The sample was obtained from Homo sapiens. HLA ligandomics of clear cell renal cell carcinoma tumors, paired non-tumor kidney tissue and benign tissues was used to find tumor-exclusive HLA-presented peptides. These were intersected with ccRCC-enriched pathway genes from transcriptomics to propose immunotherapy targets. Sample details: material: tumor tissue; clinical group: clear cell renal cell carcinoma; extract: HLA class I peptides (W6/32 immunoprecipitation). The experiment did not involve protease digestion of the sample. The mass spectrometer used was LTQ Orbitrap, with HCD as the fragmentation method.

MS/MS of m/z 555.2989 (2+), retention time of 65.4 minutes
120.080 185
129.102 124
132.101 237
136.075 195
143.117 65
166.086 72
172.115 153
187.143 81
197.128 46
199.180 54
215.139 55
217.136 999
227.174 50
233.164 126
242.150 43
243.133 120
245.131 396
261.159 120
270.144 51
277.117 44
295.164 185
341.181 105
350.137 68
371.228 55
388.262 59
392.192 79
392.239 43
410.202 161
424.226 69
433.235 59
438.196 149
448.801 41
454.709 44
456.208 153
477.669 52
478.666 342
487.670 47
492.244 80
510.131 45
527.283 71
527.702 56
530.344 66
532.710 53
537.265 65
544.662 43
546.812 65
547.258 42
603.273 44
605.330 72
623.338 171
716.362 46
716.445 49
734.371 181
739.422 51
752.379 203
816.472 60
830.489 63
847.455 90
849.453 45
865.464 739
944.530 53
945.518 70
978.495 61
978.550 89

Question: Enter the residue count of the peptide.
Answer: Number of residues: 9.

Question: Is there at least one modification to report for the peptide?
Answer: Modifications to report: none.

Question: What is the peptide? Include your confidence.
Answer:
#1 MLLEKSFEL (99%)

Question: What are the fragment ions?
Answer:
132.101  y1
623.338  y5
752.379  y6
865.464  y7
433.235  y7²⁺
978.550  y8
245.131  b2
849.453  b7
978.495  b8
243.133  y2-H2O
605.330  y5-H2O
734.371  y6-H2O
847.455  y7-H2O
424.226  y7-H2O²⁺
217.136  a2
199.180  LL-CO internal
227.174  LL internal
277.117  FE internal
371.228  LEK internal
492.244  EKSF internal
120.080  Imm-F